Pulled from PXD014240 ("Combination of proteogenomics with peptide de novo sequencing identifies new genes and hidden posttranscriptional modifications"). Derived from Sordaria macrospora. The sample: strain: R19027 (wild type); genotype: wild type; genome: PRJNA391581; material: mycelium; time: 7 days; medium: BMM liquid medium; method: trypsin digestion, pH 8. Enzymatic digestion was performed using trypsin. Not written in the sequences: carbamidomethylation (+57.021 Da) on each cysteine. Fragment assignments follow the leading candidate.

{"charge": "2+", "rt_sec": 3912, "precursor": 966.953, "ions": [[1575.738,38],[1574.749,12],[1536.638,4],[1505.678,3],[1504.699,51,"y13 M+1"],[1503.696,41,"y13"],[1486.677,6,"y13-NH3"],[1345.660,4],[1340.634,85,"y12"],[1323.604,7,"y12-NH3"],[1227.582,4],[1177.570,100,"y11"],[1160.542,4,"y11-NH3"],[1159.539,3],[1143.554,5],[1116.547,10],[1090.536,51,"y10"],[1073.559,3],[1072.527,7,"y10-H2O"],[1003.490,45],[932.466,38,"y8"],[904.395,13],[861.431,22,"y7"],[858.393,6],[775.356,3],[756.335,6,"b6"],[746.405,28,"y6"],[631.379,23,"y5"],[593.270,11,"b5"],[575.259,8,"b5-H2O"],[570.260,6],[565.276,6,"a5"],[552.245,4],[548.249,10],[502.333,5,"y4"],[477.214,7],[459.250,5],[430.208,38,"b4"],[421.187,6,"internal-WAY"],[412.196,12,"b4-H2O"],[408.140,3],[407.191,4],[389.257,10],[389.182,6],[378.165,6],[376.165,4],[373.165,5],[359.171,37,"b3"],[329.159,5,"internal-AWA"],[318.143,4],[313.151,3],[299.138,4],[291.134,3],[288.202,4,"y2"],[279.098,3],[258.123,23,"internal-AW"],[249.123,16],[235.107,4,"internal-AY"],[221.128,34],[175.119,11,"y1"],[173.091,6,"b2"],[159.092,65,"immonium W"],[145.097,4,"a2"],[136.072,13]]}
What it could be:
- TAWAYYSSAADDEITLR | secure, 99%
PTMs: none | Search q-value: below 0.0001 | Order taken from the database: T1-A2, S8-A9, I14-T15